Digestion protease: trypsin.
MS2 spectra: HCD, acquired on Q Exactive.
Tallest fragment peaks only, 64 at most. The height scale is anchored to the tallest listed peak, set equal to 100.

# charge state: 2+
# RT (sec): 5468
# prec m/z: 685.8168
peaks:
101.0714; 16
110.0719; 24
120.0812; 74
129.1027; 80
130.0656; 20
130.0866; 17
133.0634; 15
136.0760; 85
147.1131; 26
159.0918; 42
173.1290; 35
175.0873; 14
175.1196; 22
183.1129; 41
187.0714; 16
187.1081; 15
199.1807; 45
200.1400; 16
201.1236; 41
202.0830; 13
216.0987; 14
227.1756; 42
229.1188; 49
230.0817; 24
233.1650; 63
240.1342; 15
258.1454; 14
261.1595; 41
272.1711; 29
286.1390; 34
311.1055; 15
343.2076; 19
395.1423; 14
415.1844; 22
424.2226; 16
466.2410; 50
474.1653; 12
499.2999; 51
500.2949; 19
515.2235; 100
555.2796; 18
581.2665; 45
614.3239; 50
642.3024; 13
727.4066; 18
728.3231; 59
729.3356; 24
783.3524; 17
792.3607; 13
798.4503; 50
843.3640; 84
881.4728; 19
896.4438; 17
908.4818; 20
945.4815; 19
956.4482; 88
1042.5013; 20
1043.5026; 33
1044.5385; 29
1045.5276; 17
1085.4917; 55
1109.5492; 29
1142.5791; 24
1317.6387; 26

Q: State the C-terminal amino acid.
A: Arginine, i.e. R.

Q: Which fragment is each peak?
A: 175.1196 = y(1), 466.2410 = y(4), 581.2665 = y(5), 843.3640 = y(7), 956.4482 = y(8), 1085.4917 = y(9), 187.0714 = b(2), 286.1390 = b(3), 415.1844 = b(4), 258.1454 = a(3), 120.0812 = imm. F

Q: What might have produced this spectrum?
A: ADVELDFN(+0.98)GFSR [almost certain, 99%]